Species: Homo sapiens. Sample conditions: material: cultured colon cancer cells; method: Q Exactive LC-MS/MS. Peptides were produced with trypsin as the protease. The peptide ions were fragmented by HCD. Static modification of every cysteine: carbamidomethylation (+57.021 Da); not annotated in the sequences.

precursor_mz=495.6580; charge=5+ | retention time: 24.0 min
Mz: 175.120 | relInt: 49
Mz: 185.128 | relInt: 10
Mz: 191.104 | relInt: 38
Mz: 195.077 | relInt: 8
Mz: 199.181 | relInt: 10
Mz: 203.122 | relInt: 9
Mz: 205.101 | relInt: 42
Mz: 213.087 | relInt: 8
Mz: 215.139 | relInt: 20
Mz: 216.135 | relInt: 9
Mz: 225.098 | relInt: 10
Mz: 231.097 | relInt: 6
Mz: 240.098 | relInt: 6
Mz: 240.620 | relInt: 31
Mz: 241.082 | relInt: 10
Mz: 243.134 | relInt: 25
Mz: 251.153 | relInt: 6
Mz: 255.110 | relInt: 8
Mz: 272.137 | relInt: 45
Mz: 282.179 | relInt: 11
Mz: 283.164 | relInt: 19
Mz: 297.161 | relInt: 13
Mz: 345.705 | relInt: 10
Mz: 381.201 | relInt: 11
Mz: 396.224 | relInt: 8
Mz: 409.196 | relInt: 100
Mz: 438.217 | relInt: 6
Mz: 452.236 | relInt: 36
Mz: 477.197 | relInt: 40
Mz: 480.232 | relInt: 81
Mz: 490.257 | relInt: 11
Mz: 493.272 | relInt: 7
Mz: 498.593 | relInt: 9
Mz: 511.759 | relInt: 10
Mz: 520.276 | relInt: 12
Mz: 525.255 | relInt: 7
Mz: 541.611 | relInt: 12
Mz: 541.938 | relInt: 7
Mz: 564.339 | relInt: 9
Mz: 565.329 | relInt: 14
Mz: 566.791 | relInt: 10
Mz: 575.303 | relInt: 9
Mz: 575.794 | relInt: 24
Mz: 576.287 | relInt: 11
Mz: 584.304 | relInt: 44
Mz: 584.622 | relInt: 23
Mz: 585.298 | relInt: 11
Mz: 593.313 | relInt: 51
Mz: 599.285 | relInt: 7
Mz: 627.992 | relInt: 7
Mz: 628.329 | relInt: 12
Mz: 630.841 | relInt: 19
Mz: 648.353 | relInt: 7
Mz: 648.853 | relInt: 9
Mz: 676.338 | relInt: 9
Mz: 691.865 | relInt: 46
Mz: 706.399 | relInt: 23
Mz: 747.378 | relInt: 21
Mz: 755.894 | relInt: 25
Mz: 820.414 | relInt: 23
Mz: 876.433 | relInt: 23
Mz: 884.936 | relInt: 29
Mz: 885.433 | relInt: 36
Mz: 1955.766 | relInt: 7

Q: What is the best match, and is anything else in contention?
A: RDHALLEEQSKQQSNEHLRR
Match probability: 0.99

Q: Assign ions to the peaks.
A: 175.120 [y1]; 520.276 [y8 2+]; 584.304 [y9 2+]; 648.353 [y10 2+]; 691.865 [y11 2+]; 755.894 [y12 2+]; 820.414 [y13 2+]; 884.936 [y14 2+]; 627.992 [y15 3+]; 272.137 [b2]; 409.196 [b3]; 205.101 [b3 2+]; 480.232 [b4]; 240.620 [b4 2+]; 593.313 [b5]; 297.161 [b5 2+]; 706.399 [b6]; 564.339 [y4-NH3]; 511.759 [y8-NH3 2+]; 575.794 [y9-NH3 2+]; 747.378 [y12-NH3 2+]; 876.433 [y14-NH3 2+]; 255.110 [b2-NH3]; 575.303 [b5-H2O]; 576.287 [b5-NH3]; 381.201 [a3]; 452.236 [a4]; 185.128 [int AL]; 215.139 [int LE-CO]; 216.135 [int SK]; 243.134 [int LE]; 251.153 [int HL]; 628.329 [y15 3+ isotope]; 648.853 [y10 2+ isotope]; 885.433 [y14 2+ isotope]